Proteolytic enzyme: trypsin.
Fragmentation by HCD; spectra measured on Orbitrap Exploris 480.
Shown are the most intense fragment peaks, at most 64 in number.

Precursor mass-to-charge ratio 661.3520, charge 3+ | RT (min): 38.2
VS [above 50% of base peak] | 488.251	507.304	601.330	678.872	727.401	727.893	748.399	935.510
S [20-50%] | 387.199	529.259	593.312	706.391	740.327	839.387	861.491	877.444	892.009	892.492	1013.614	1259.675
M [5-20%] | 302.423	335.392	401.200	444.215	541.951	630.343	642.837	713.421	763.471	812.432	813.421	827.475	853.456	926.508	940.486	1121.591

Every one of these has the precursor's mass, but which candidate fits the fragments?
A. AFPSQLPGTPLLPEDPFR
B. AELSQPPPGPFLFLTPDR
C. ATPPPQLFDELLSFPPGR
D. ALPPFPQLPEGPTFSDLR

Answer B: AELSQPPPGPFLFLTPDR. Matches (b and y ions) = 0 for A, 12 for B, 0 for C and 0 for D.

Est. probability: 99%
Peak annotations:
- y13²⁺, 727.401
- y6, 748.399
- y5, 601.330
- y12²⁺, 678.872
- y4, 488.251
- int. PPPGPF, 593.312
- y7, 861.491
- b5, 529.259
- y3, 387.199
- b9, 877.444
- y11, 1259.675
- y11²⁺, 630.343
- b4, 401.200